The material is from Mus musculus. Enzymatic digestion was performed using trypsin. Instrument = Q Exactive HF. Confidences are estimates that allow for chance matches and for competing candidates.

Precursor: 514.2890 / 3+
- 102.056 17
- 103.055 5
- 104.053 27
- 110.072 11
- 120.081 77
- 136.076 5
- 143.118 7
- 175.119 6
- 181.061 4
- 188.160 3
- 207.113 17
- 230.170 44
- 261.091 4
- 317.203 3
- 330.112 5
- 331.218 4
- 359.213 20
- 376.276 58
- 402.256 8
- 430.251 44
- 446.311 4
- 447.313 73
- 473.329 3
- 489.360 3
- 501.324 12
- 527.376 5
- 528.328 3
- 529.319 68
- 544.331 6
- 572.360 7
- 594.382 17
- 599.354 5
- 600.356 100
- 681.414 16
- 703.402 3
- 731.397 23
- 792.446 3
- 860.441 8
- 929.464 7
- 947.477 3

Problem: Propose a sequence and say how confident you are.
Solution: (tmt)-EAVAMESFAK(tmt) [99%]

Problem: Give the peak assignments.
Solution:
y1: 376.276
y2: 447.313
y3: 594.382
y4: 681.414
b1: 359.213
b2: 430.251
b3: 529.319
b4: 600.356
b5: 731.397
b6: 860.441
b7: 947.477
y5-18: 792.446
b7-18: 929.464
a1: 331.218
a2: 402.256
a3: 501.324
a4: 572.360
a5: 703.402
int(ME): 261.091
imm E: 102.056
imm M: 104.053
imm F: 120.081
cleaved tag: 230.170

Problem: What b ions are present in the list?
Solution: b1, b2, b3, b4, b5, b6 and b7.

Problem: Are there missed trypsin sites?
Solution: Zero missed sites.

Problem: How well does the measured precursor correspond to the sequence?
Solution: +5.1 ppm, based on a calculated m/z of 514.2864.

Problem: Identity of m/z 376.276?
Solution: The signal at m/z 376.276 is annotated y1: the last residue (K), charge 1+.